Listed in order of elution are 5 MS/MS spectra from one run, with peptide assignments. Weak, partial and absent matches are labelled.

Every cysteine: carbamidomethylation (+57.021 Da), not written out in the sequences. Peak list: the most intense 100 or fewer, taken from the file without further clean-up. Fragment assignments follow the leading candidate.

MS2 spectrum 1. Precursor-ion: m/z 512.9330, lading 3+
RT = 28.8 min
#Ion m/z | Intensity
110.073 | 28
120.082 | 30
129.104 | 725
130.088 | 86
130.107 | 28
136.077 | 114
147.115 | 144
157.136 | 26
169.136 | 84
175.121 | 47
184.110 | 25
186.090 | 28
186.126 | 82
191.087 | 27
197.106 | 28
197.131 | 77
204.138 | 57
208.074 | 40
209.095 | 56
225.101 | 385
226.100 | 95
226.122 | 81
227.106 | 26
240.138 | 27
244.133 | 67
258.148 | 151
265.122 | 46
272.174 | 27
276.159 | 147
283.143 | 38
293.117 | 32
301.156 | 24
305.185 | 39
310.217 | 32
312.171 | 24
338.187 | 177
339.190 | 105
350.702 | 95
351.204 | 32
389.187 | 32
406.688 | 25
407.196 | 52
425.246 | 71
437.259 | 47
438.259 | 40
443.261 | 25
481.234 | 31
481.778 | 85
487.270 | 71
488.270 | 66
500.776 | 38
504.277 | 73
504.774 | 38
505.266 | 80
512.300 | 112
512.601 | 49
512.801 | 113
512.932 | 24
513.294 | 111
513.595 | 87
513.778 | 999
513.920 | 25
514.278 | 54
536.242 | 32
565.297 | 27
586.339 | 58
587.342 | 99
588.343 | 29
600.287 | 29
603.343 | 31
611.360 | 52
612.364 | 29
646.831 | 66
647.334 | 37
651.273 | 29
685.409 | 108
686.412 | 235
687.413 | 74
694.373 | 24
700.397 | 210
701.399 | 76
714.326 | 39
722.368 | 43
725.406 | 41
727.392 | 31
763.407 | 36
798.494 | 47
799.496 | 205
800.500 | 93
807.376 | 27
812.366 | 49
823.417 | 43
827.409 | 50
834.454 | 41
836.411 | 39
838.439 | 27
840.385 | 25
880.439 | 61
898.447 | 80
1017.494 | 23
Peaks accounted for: no assignments
Candidate peptides: no peptide assigned

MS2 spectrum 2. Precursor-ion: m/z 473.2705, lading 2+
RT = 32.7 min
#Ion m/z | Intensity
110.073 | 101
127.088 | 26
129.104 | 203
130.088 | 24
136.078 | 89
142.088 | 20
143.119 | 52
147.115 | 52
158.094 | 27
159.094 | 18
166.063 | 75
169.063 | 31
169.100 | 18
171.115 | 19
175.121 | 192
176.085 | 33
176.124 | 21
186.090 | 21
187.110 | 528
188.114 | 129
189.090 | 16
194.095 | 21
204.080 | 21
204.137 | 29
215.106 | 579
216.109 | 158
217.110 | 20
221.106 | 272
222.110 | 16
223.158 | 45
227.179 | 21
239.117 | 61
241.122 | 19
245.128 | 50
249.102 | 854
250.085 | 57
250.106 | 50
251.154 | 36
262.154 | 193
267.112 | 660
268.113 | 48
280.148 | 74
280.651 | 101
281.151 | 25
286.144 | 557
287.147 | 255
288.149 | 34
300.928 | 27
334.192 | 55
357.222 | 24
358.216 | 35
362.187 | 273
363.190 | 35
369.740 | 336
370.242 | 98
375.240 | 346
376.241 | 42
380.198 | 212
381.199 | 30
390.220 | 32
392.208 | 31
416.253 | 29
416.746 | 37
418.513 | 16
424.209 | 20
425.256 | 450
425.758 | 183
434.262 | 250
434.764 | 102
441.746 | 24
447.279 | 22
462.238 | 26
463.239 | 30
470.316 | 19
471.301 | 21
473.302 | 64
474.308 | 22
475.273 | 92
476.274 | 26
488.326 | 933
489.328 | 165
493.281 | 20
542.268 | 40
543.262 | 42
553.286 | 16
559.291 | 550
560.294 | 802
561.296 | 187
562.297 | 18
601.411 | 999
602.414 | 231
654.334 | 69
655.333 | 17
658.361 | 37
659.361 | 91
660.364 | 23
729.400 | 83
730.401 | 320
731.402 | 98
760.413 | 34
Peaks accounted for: no assignments
Candidate peptides: unassigned

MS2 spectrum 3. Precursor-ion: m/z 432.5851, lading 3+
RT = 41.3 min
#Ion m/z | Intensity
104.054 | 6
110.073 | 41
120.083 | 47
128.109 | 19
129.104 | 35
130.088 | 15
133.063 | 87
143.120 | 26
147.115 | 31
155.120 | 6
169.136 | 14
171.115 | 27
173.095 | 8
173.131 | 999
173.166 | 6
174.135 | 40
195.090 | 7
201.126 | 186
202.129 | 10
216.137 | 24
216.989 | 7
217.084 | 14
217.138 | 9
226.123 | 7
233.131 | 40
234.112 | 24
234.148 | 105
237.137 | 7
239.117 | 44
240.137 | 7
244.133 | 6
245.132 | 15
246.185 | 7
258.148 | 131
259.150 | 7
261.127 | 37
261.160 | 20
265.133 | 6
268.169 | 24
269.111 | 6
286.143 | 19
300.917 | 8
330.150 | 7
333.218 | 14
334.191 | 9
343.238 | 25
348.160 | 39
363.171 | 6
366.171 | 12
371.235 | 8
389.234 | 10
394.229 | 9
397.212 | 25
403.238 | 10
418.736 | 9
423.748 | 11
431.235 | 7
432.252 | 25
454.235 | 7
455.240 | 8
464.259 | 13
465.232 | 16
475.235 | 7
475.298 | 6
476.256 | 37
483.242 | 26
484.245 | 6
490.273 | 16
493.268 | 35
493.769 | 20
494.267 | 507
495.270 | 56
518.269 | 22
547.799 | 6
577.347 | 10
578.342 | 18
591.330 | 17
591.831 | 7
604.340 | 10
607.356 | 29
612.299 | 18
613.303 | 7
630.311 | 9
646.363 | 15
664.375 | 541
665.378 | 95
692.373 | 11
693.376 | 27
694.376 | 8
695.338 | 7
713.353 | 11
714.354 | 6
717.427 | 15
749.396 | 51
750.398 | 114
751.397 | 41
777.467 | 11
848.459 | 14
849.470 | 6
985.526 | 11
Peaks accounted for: no assignments
Candidate peptides: none found

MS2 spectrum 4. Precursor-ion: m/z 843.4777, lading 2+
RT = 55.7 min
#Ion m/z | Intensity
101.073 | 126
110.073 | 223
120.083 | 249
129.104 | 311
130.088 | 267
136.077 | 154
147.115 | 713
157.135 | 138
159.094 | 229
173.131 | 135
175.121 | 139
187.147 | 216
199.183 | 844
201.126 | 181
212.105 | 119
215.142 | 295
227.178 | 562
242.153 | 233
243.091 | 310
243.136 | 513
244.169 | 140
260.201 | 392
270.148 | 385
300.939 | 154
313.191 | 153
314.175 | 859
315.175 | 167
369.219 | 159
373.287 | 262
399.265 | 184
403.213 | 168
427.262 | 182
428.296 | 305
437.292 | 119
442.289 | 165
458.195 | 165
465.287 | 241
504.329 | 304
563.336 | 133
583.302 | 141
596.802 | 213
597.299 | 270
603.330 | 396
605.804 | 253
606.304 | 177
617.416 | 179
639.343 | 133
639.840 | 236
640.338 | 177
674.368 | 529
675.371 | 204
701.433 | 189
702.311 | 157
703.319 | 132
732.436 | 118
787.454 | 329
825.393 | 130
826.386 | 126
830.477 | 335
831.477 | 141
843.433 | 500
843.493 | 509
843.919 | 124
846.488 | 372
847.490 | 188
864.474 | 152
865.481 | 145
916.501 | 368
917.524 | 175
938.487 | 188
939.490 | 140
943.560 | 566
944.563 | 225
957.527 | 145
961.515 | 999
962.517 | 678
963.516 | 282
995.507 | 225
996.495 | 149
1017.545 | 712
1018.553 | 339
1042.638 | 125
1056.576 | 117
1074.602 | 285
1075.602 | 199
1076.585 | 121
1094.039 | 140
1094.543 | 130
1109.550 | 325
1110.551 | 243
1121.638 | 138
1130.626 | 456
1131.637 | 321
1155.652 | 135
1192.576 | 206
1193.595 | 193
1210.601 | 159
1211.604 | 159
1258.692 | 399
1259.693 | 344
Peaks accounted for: no assignments
Candidate peptides: not identified

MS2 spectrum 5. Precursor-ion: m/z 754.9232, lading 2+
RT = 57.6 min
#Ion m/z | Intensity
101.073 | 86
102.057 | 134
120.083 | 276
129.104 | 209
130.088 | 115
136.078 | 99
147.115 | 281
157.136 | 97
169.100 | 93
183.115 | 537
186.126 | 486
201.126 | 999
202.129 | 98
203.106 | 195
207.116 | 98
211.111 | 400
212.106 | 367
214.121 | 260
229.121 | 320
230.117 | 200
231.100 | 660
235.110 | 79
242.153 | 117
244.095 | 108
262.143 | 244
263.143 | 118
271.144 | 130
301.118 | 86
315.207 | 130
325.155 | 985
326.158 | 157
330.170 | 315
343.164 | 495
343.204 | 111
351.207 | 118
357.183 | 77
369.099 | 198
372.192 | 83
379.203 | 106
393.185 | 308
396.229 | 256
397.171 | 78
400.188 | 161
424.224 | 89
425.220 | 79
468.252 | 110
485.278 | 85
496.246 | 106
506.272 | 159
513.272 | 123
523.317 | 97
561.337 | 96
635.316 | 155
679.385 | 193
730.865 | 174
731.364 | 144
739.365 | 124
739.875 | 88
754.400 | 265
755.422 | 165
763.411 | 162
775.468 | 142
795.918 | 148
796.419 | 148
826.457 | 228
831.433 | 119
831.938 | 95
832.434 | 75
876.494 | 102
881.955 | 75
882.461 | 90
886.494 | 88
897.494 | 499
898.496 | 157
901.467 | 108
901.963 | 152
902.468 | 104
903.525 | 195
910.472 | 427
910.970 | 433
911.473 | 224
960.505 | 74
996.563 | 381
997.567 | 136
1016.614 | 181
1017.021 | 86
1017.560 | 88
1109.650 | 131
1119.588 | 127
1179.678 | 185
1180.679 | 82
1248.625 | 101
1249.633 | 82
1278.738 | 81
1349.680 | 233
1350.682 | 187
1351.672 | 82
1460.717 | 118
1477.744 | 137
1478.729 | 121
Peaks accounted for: 147.115 y1 | 561.337 y5 | 775.468 y7 | 903.525 y8 | 1016.614 y9 | 1179.678 y10 | 1278.738 y11 | 231.100 b2 | 330.170 b3 | 129.104 y1-H2O | 130.088 y1-NH3 | 886.494 y8-NH3 | 203.106 a2 | 101.073 immonium Q | 102.057 immonium E | 136.078 immonium Y | 1180.679 y10 M+1
Candidate peptides: {"TEVYLQTIAETLK": "probable"}
Error: +12.2 ppm; Bond coverage: 7 of 12
Likely co-fragmented peptide: VGNELVAFGTGIGFK/2 at m/z 754.91, with 271.144 b3 | 351.207 y3 | 400.188 b4 | 513.272 b5 | 679.385 y7 | 826.457 y8 | 897.494 y9 | 996.563 y10 | 1109.650 y11

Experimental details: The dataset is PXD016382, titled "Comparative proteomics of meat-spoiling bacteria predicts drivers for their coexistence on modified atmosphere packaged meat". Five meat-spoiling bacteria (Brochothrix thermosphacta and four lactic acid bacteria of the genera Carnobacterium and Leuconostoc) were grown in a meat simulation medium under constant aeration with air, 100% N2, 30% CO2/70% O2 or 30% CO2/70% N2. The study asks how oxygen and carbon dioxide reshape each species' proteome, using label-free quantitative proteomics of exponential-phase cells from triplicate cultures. Cleaved with trypsin. Acquisition: HCD on Q Exactive HF-X.